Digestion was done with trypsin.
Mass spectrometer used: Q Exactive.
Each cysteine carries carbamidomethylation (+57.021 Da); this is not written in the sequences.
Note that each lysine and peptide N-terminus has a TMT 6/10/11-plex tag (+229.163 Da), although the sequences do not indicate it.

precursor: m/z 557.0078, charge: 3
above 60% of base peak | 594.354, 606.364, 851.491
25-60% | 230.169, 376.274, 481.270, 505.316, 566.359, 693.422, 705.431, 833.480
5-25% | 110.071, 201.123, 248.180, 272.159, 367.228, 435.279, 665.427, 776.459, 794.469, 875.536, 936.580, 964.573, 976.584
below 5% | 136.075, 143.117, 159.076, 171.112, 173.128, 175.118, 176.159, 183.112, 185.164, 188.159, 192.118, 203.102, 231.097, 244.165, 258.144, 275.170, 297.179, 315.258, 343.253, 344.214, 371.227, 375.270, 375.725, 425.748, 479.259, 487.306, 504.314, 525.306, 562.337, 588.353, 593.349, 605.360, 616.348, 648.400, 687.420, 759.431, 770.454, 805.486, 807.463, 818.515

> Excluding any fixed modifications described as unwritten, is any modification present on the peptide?
No.

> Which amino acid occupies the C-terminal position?
K, that is, lysine.

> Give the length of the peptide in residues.
11 amino acid residues.

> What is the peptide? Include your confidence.
HNLVTGLVTEK
ID confidence: 0.99

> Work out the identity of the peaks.
376.274 is y1 | 505.316 is y2 | 606.364 is y3 | 705.431 is y4 | 818.515 is y5 | 875.536 is y6 | 976.584 is y7 | 367.228 is b1 | 481.270 is b2 | 594.354 is b3 | 693.422 is b4 | 794.469 is b5 | 851.491 is b6 | 964.573 is b7 | 487.306 is y2-18 | 588.353 is y3-18 | 687.420 is y4-18 | 344.214 is y4-18^2+ | 776.459 is b5-18 | 833.480 is b6-18 | 566.359 is a3 | 665.427 is a4 | 936.580 is a7 | 143.117 is int(GL-28) | 159.076 is int(TG) | 171.112 is int(GL) | 173.128 is int(VT-28) | 183.112 is int(VT-18) | 201.123 is int(VT) | 203.102 is int(TE-28) | 231.097 is int(TE) | 258.144 is int(VTG) | 272.159 is int(TGL) | 371.227 is int(LVTG) | 110.071 is imm H | 230.169 is intact tag

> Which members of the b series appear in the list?
b1, b2, b3, b4, b5, b6 and b7.

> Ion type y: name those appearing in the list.
y1, y2, y3, y4, y5, y6 and y7.